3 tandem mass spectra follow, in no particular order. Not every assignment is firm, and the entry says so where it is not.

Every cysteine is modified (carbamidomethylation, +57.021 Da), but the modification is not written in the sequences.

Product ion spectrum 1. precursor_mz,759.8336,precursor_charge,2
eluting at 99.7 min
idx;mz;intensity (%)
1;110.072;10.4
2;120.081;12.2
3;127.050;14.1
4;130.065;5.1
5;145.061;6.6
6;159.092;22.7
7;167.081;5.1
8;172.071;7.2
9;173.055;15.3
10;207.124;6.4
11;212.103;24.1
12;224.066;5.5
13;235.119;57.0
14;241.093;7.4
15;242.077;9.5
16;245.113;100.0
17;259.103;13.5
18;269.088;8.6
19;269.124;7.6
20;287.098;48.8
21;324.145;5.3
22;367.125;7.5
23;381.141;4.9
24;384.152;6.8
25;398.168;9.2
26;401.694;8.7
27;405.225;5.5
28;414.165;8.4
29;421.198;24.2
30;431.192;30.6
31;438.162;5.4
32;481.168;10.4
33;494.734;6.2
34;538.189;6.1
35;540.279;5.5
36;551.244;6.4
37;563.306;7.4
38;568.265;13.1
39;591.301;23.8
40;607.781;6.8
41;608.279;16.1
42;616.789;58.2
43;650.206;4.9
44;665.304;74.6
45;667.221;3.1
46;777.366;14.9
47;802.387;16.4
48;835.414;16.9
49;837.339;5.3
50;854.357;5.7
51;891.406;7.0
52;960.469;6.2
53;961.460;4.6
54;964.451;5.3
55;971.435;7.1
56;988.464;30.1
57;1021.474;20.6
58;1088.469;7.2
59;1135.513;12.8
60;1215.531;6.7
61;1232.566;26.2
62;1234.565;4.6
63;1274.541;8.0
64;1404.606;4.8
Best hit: N[+0.9840]GNPNGEGLPHWPE, medium, 70%; or NGN[+0.9840]PNGEGLPHWPE, very low, 30%
Same sequence; the site is what is uncertain.
Precursor neutral mass: 1517.653 Da
Assignments for the first candidate:
110.072	imm H
145.061	a2
159.092	imm W
172.071	int(GN)
173.055	b2
207.124	int(PH-CO)
212.103	int(NP)
235.119	int(PH)
245.113	y2
259.103	a3
269.088	b3-H2O
269.124	int(GNP)
287.098	b3
324.145	int(HW)
367.125	b4-NH3
384.152	b4
398.168	int(PNGE)
405.225	int(GLPH)
421.198	int(PHW)
431.192	y3
481.168	b5-NH3
538.189	b6-NH3
568.265	y10²⁺
607.781	y11-H2O²⁺
608.279	y11-NH3²⁺
616.789	y11²⁺
665.304	y5
835.414	y7
837.339	b9-NH3
854.357	b9
964.451	y8
1021.474	y9
1088.469	b11
1135.513	y10
1215.531	y11-NH3
1232.566	y11
1274.541	b12

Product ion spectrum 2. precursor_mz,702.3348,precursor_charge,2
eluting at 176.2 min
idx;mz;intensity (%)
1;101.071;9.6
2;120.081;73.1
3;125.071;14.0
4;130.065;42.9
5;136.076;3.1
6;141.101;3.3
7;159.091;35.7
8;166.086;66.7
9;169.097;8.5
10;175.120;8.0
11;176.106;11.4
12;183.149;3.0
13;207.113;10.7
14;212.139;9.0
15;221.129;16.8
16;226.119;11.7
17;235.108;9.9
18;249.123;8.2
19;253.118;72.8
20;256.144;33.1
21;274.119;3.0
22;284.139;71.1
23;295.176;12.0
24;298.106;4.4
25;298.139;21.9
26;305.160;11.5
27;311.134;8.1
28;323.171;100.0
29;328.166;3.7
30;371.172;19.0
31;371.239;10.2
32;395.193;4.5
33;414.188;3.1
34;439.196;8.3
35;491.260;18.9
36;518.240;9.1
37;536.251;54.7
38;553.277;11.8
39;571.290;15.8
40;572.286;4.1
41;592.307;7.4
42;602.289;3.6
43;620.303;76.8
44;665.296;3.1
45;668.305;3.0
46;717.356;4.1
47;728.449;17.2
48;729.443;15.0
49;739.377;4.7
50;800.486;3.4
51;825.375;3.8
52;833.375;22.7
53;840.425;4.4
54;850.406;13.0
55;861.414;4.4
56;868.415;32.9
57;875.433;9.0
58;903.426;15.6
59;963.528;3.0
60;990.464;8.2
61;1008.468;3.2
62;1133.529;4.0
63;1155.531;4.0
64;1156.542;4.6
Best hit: FTPPQPAEPWSF, high, 99%
Molecular formula: C69H90N14O18; Intensity explained: 77%; Precursor neutral mass: 1402.655 Da; Stretches of unproven order: F1-T2, P3-Q5, P6-A7
Assignments:
101.071	imm Q
120.081	imm F
141.101	int(PA-CO)
159.091	imm W
166.086	y1
169.097	int(PA)
221.129	a2
226.119	int(PQ)
235.108	y2-H2O
249.123	b2
253.118	y2
256.144	int(PW-CO)
274.119	int(WS)
284.139	int(PW)
298.139	int(PAE)
323.171	int(PPQ)
328.166	b3-H2O
371.172	int(PWS)
395.193	int(PAEP)
439.196	y3
491.260	int(PPQPA)
518.240	y4-H2O
536.251	y4
553.277	b5-H2O
571.290	b5
620.303	int(PPQPAE)
665.296	y5
668.305	int(PAEPWS)
739.377	b7
833.375	y7
840.425	a8
850.406	b8-H2O
868.415	b8
1133.529	b10-H2O
1155.531	y10
1156.542	y10 M+1

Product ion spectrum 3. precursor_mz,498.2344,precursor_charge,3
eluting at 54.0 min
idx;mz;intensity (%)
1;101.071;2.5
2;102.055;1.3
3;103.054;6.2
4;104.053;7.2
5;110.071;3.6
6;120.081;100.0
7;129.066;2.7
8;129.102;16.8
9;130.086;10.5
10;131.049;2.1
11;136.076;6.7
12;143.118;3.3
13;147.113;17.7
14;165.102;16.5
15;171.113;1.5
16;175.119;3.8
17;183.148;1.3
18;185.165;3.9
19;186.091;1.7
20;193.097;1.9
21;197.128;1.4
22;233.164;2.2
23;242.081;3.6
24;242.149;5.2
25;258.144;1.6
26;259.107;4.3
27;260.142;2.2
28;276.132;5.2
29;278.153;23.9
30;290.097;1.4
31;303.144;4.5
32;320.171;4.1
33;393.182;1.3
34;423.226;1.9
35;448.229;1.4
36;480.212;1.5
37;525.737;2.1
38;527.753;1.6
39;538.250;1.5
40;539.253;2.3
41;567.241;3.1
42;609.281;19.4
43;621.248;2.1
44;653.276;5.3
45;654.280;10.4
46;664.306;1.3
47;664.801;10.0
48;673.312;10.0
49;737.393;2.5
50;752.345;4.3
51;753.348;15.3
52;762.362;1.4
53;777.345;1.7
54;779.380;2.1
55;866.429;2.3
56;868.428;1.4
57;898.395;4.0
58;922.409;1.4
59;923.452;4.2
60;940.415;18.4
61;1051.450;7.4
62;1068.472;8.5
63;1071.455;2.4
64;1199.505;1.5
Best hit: FQYRPSFSSDMK, high, 99%
Molecular formula: C67H97N17O20S; Intensity explained: 59%; Precursor neutral mass: 1491.681 Da; Stretches of unproven order: P5-S6
Assignments:
101.071	imm Q
104.053	imm M
120.081	imm F
129.102	y1-H2O
130.086	y1-NH3
136.076	imm Y
147.113	y1
259.107	b2-NH3
260.142	y2-H2O
276.132	b2
278.153	y2
290.097	int(SSD)
320.171	int(YR)
393.182	y3
448.229	int(QYR)
480.212	y4
527.753	y9²⁺
567.241	y5
609.281	y10²⁺
621.248	int(PSFSSD)
664.306	y11-H2O²⁺
673.312	y11²⁺
762.362	b6-NH3
779.380	b6
898.395	y8

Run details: Material from Homo sapiens was analysed. Recorded for this sample: method: Q Exactive, LC-MS/MS. Fragmentation was done with HCD.